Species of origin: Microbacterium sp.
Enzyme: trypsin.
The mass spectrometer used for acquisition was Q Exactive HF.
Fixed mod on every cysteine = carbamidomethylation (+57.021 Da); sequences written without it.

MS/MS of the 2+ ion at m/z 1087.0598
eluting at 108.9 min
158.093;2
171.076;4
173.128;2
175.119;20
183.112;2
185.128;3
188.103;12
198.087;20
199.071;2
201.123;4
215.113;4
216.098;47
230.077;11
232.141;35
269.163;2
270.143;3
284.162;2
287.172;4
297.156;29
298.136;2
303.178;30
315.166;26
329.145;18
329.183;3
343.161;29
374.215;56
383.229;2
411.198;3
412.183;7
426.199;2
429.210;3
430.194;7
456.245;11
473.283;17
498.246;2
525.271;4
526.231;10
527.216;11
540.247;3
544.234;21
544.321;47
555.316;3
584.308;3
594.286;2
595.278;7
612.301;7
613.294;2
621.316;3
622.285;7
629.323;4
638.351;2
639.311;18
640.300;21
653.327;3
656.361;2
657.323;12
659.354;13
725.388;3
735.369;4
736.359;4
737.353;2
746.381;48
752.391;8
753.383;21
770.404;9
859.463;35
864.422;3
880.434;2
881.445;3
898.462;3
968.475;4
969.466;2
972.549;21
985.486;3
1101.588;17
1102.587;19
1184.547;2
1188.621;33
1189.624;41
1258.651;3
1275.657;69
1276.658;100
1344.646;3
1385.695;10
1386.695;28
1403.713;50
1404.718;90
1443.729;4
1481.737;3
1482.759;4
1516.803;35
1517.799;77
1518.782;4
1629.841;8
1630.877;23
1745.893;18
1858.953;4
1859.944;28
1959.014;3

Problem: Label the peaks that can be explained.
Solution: 175.119 (y1 +R), 232.141 (y2 +G), 303.178 (y3 +A), 374.215 (y4 +A), 473.283 (y5 +V), 544.321 (y6 +A), 659.354 (y7 +D), 746.381 (y8 +S), 859.463 (y9 +I), 972.549 (y10 +I), 1101.588 (y11 +E), 1188.621 (y12 +S), 1275.657 (y13 +S), 1403.713 (y14 +Q), 1516.803 (y15 +L), 1858.953 (y18 +NDL), 216.098 (b2 +NT), 315.166 (b3 +V), 429.210 (b4 +N), 544.234 (b5 +D), 657.323 (b6 +L), 770.404 (b7 +L), 898.462 (b8 +Q), 985.486 (b9 +S), 158.093 (y1-NH3), 215.113 (y2-NH3), 629.323 (y13-H2O++), 1385.695 (y14-H2O), 1386.695 (y14-NH3), 198.087 (b2-H2O), 199.071 (b2-NH3), 297.156 (b3-H2O), 298.136 (b3-NH3), 411.198 (b4-H2O), 412.183 (b4-NH3), 526.231 (b5-H2O), 639.311 (b6-H2O), 640.300 (b6-NH3), 752.391 (b7-H2O), 753.383 (b7-NH3), 881.445 (b8-NH3), 968.475 (b9-NH3), 1184.547 (b11-NH3), 188.103 (a2), 287.172 (a3), 173.128 (int TV-CO), 183.112 (int TV-H2O), 201.123 (int TV), 230.077 (int ND), 329.145 (int VND), 329.183 (int LQS), 343.161 (int NDL), 430.194 (int TVND), 456.245 (int NDLL), 1102.587 (y11 isotope), 1189.624 (y12 isotope), 1276.658 (y13 isotope)

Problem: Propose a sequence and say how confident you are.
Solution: NTVNDLLQSSEIISDAVAAGR
Probability correct: 99%

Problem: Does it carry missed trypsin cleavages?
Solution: It has none.

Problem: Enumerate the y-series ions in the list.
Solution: y1, y2, y3, y4, y5, y6, y7, y8, y9, y10, y11, y12, y13, y14, y15 and y18.

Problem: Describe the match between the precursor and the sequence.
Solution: Against the calculated m/z of 1087.0584, the error is +1.3 ppm.

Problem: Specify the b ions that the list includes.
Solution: b2, b3, b4, b5, b6, b7, b8 and b9.